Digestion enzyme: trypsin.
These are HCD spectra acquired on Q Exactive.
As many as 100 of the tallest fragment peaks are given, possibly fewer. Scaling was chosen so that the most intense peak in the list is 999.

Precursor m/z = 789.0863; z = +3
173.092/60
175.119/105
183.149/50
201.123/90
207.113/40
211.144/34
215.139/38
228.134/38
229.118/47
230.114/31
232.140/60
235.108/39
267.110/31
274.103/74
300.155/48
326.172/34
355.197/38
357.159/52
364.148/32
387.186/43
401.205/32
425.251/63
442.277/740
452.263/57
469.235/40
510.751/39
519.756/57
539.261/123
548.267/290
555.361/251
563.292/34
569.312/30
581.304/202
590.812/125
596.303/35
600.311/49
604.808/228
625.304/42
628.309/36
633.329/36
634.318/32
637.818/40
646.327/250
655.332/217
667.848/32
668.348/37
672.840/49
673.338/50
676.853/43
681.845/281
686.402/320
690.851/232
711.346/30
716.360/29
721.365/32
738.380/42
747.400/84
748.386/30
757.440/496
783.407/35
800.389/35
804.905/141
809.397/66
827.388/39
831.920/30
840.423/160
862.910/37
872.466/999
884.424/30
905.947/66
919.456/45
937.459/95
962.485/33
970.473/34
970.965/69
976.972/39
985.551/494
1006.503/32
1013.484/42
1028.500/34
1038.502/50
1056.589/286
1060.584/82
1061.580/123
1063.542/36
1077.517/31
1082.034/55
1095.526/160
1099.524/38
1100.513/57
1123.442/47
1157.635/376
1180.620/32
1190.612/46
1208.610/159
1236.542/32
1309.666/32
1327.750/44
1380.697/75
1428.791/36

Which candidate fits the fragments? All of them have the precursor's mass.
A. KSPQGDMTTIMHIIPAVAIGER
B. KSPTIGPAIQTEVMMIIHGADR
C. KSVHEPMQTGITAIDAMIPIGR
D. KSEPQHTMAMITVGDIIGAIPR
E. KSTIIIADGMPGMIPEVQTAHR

Option C: KSVHEPMQTGITAIDAMIPIGR.

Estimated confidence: 0.99
Explained peaks: y1 at 175.12 | y2 at 232.14 | y4 at 442.28 | y5 at 555.36 | y6 at 686.40 | y7 at 757.44 | y8 at 872.47 | y9 at 985.55 | y10 at 1056.59 | y11 at 1157.64 | y13 at 1327.75 | y14 at 1428.79 | b4 at 452.26 | b5 at 581.30 | b7 at 809.40 | b8 at 937.46 | b8++ at 469.24 | b9 at 1038.50 | b9++ at 519.76 | b10 at 1095.53 | b10++ at 548.27 | b11 at 1208.61 | b11++ at 604.81 | b12 at 1309.67 | b12++ at 655.33 | b13 at 1380.70 | b13++ at 690.85 | b14++ at 747.40 | b15++ at 804.91 | b16++ at 840.42 | b17++ at 905.95 | b18++ at 962.49 | y4-NH3 at 425.25 | b5-H2O at 563.29 | b9-H2O++ at 510.75 | b10-H2O at 1077.52 | b10-H2O++ at 539.26 | b12-H2O++ at 646.33 | b13-H2O++ at 681.85 | b16-NH3++ at 831.92 | a11 at 1180.62 | parent-NH3+++ at 783.41 | int(TA) at 173.09 | int(IP-CO) at 183.15 | int(ID-CO) at 201.12 | int(IP) at 211.14 | int(IT) at 215.14 | int(ID) at 229.12 | int(QT) at 230.11 | int(HE) at 267.11 | int(AID) at 300.16 | int(PMQ) at 357.16 | int(TAID) at 401.21 | int(PMQTGI) at 628.31